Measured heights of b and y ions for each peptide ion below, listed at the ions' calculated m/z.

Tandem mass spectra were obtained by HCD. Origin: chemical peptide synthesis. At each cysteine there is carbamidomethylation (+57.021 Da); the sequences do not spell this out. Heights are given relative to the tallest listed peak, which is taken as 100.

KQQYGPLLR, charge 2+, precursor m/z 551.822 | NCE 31
[846.483 100] (y7),
[974.542 61] (y8),
[718.425 50] (y6),
[555.361 40] (y5),
[175.119 14] (y1),
[498.340 12] (y4),
[257.161 11] (b2),
[385.219 6] (b3),
[288.203 5] (y2),
[487.775 4] (y8++),
[548.283 4] (b4),
[815.441 3] (b7),
[928.525 3] (b8),
[359.716 2] (y6++),
[605.304 2] (b5)

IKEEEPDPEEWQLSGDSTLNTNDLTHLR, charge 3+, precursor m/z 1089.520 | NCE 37
[639.394 100] (y5),
[1083.554 98] (y9),
[841.394 54] (b7),
[175.119 51] (y1),
[868.464 50] (y7),
[969.511 50] (y8),
[425.262 49] (y3),
[1643.798 45] (y15),
[526.310 43] (y4),
[1384.718 42] (y12),
[1556.766 34] (y14),
[1067.489 32] (b9),
[371.229 31] (b3),
[288.203 29] (y2),
[1756.882 28] (y16),
[629.314 26] (b5),
[1297.686 25] (y11),
[754.421 22] (y6),
[242.186 20] (b2),
[500.271 15] (b4),
[1499.745 14] (y13),
[1382.611 13] (b11),
[726.367 11] (b6)

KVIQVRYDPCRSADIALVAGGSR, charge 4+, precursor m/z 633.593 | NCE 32
[447.231 100] (y5),
[765.396 70] (y15++),
[768.734 59] (y21+++),
[376.194 54] (y4),
[801.757 53] (y22+++),
[546.299 44] (y6),
[936.991 30] (b16++),
[624.996 21] (b16+++),
[993.533 21] (b17++),
[501.790 18] (b8++),
[175.119 17] (y1),
[844.930 16] (b14++),
[563.623 14] (b14+++),
[659.383 14] (y7),
[731.039 12] (y20+++),
[601.317 8] (b15+++),
[843.505 8] (y9),
[901.473 8] (b15++),
[319.172 7] (y3),
[1002.573 7] (b8),
[273.653 6] (y6++),
[228.171 5] (b2),
[662.691 5] (b17+++),
[730.421 5] (y8),
[787.417 5] (b13++),
[224.119 4] (y5++),
[757.407 3] (b21+++),
[1043.067 3] (b18++),
[262.151 2] (y2),
[630.332 2] (b10++),
[655.330 2] (y18+++),
[330.195 1] (y7++),
[341.255 1] (b3),
[695.714 1] (b18+++)